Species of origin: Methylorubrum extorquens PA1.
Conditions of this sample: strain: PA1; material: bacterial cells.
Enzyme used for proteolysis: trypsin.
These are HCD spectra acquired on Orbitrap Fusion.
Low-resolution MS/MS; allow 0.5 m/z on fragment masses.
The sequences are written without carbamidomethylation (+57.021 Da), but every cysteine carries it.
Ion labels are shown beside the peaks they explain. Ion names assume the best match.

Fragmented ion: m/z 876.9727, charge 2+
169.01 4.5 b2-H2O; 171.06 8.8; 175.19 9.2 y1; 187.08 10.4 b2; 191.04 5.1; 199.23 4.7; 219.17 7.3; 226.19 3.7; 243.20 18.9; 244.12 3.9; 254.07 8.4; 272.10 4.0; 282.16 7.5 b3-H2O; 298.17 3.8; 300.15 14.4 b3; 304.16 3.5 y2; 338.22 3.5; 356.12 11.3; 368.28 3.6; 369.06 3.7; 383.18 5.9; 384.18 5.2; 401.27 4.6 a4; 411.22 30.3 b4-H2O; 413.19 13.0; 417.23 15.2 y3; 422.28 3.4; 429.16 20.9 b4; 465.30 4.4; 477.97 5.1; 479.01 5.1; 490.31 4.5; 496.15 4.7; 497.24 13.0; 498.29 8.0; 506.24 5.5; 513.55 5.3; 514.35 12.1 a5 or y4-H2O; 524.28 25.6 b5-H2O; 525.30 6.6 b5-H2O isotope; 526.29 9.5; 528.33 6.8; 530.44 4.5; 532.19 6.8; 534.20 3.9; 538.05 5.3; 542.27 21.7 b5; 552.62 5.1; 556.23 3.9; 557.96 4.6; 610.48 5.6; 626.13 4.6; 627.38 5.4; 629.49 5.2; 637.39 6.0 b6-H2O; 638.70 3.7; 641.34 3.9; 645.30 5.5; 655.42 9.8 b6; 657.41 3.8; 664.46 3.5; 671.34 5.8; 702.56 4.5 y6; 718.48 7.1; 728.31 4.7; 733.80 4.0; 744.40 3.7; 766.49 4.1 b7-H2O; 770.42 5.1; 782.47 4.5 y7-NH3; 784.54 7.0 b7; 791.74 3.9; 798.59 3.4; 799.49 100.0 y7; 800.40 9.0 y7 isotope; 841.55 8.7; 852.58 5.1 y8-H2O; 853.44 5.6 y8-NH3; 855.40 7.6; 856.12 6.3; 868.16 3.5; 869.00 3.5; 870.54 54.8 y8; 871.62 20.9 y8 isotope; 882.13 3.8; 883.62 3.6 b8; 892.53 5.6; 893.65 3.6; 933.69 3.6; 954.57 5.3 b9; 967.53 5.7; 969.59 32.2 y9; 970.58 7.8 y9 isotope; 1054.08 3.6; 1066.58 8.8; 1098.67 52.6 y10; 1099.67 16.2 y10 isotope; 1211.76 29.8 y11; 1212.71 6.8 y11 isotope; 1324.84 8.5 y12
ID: EGLELIEVAPGIDIER, probability 99%
Molecular formula: C77H129N19O27; Precursor error: +0.2 ppm; Explained intensity: 61%; Bonds covered: 12 of 15; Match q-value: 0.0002; Stretches of unproven order: E1-G2, G11-D13